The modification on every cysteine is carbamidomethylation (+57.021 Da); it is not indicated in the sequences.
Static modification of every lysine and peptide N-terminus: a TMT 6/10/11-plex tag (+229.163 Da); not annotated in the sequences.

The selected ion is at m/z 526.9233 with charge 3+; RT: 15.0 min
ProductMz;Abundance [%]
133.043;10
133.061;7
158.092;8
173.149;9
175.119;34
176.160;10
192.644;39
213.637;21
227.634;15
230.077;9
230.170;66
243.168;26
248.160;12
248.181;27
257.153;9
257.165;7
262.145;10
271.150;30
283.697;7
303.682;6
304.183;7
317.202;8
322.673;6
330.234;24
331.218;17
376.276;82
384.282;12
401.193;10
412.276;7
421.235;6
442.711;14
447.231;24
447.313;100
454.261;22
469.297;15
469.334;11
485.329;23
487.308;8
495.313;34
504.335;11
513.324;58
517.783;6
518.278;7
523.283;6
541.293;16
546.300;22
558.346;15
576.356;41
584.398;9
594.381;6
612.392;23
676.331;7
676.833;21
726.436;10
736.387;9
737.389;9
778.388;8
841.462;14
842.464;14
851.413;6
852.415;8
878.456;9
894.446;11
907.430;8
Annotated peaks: 175.119 = y(1) +R, 447.231 = y(4) +GSQ, 546.300 = y(5) +V, 778.388 = y(7) +TM, 907.430 = y(8) +E, 317.202 = b(1) +S, 454.261 = b(2) +H, 227.634 = b(2)^2, 541.293 = b(3) +S, 271.150 = b(3)^2, 401.193 = b(5)^2 +ME, 158.092 = y(1)-17, 523.283 = b(3)-18, 262.145 = b(3)-18^2, 442.711 = b(6)-18^2, 230.170 = cleaved tag
Matches:
#1 SHSMETMVGSQR (99%)
Modified residues: only the fixed ones | Error: -0.8 ppm | Intensity explained: 26% | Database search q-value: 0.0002 | Residues the ladder does not order: T6-M7, G9-Q11

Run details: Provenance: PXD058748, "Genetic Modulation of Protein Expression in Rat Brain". Sample origin: Rattus norvegicus. Conditions of this sample: material: whole brain. Digestion was done with trypsin. Note that the data were acquired on Orbitrap Fusion with HCD fragmentation.